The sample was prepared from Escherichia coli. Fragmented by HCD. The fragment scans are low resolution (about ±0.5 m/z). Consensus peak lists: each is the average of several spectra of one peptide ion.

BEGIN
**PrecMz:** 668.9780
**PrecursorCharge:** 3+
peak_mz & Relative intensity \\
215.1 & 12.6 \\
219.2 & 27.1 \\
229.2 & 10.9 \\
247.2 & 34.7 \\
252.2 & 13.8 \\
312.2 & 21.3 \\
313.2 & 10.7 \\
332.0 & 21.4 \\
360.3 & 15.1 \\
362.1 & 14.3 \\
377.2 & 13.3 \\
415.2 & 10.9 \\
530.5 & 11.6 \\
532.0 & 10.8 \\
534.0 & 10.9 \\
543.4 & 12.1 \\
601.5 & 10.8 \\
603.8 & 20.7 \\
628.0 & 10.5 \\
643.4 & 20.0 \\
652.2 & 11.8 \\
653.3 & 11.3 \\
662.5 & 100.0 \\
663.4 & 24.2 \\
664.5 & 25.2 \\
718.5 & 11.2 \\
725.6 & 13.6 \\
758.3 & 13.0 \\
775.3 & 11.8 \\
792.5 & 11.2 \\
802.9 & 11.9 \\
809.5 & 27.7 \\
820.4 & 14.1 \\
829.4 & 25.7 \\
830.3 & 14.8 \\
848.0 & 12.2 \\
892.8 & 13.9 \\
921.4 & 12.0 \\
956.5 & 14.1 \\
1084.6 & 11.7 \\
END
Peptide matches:
* VFIMDDAEQFM[Oxidation]PNYLR, 99%
Formula: C90H133N21O27S2 | Monoisotopic mass: 2003.9121 Da | Share of listed intensity explained: 43% | Backbone bonds with an ion: 8 of 15 | Organism: Escherichia coli | Residues the ladder does not order: V1-F2, D5-A7, P12-R16
Ion assignments: a2 219.2; b2-H2O 229.2; b2 247.2; b3 360.3; y5 662.5; y5 isotope 663.4; y12^2 758.3; b7 792.5; y6 809.5; b8 921.4; y7 956.5; y8 1084.6